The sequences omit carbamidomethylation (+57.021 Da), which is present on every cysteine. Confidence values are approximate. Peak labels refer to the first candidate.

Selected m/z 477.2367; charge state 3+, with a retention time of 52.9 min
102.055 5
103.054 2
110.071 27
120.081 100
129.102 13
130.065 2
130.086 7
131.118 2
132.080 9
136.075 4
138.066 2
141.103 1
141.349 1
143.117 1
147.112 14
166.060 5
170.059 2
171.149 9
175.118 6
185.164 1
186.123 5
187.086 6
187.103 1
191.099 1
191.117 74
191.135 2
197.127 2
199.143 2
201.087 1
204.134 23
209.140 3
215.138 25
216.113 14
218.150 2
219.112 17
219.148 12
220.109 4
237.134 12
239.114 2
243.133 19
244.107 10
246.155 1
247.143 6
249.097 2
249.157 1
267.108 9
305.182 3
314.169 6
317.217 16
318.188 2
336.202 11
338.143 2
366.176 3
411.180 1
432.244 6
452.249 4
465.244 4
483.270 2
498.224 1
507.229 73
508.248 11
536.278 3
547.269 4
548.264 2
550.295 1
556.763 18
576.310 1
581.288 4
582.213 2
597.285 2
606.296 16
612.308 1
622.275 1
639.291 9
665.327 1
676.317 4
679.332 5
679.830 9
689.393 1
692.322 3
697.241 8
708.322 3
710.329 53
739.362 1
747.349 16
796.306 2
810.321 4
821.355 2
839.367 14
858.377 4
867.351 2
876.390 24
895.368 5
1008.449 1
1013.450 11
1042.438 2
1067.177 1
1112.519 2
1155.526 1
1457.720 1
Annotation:
147.112	y1 +K
204.134	y2 +G
317.217	y3 +L
432.244	y4 +D
547.269	y5 +D
676.317	y6 +E
747.349	y7 +A
876.390	y8 +E
1013.450	y9 +H
507.229	y9^2
1112.519	y10 +V
556.763	y10^2
606.296	y11^2 +V
679.830	y12^2 +F
219.112	b2 +AF
129.102	y1-18
130.086	y1-17
186.123	y2-18
858.377	y8-18
498.224	y9-18^2
597.285	y11-18^2
191.117	a2
171.149	internal VV-28
199.143	internal VV
201.087	internal EA
209.140	internal VH-28
219.148	internal FV-28
237.134	internal VH
239.114	internal HE-28
247.143	internal FV
249.097	internal HE-18
267.108	internal HE
336.202	internal VVH
338.143	internal HEA
366.176	internal VHE
465.244	internal VVHE
483.270	internal FVVH
102.055	imm(E)
110.071	imm(H)
120.081	imm(F)
Top hit: AFVVHEAEDDLGK
Confidence: very strong
Modified residues: none; Formula: C63H96N16O22; Monoisotopic mass: 1428.6885 Da; Backbone bonds with an ion: 12 of 12; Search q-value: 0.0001; Precursor neutral mass: 1428.688 Da; Stretches of unproven order: none

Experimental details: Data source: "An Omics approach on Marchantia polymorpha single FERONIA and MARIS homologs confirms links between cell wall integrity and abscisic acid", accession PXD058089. Sample organism: Marchantia polymorpha. Enzyme: trypsin. The measurements used Q Exactive Plus as the mass spectrometer and HCD for fragmentation.